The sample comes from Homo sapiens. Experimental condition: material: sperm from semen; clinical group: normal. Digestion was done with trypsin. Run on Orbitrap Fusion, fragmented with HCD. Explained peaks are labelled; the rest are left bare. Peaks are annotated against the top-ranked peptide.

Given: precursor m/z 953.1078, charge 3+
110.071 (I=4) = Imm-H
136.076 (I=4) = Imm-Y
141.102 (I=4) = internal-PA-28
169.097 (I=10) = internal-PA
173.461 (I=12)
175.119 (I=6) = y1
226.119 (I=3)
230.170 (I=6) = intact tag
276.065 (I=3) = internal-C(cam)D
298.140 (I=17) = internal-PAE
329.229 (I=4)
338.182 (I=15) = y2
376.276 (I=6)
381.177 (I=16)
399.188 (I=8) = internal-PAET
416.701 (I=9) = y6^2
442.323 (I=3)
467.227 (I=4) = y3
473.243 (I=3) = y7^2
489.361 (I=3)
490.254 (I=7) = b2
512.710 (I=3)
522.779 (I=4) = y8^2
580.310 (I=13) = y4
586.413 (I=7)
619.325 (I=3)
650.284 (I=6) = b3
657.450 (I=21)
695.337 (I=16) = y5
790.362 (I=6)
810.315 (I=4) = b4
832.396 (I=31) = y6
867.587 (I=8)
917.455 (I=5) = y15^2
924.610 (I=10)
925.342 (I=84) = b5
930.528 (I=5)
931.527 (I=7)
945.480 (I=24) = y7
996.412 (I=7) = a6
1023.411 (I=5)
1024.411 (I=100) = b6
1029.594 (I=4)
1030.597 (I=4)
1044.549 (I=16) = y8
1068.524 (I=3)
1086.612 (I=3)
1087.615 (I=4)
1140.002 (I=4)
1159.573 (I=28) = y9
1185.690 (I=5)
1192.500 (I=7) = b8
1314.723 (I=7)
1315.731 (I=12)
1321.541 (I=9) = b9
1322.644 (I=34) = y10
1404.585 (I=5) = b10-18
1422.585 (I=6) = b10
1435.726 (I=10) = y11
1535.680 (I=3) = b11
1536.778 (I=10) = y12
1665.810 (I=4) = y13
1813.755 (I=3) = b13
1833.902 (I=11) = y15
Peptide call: (tmt)-MEC(cam)C(cam)DVPAETLYDVLHDIEYR
Certainty: 99%
Mods: a TMT 6/10/11-plex tag on the N-terminus, carbamidomethylation on C3 and carbamidomethylation on C4
Molecular formula: C120[13C]4H190N29[15N]O41S3
Error: +1.5 ppm
Matched intensity: 77%
Backbone bonds with an ion: 18 of 20
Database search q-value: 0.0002
Protein: START domain-containing protein 10 (STARD10, Q9Y365)
Location: 72-92
Measured neutral mass: 2856.302 Da
Stretches of unproven order: M1-E2, P7-A8